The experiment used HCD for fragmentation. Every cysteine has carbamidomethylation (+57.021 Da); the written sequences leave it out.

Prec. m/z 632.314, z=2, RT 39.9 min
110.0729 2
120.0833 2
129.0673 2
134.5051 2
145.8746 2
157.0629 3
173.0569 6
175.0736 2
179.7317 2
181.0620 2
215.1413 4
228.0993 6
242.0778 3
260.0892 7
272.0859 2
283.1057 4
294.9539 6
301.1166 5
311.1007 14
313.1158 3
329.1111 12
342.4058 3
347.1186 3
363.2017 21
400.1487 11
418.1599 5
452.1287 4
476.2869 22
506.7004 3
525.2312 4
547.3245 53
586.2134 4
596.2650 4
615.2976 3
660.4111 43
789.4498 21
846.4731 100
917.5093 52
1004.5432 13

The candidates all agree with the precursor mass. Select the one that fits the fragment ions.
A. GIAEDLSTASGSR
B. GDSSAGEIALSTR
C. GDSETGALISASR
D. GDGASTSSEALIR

The answer is B, GDSSAGEIALSTR.

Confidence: 99%
Labelled peaks: y3 = 363.2017, y4 = 476.2869, y5 = 547.3245, y6 = 660.4111, y7 = 789.4498, y8 = 846.4731, y9 = 917.5093, y10 = 1004.5432, b2 = 173.0569, b3 = 260.0892, b4 = 347.1186, b5 = 418.1599, b3-H2O = 242.0778, b4-H2O = 329.1111, b5-H2O = 400.1487, b7-H2O = 586.2134, int. AG = 129.0673, int. SS-H2O = 157.0629, int. SS = 175.0736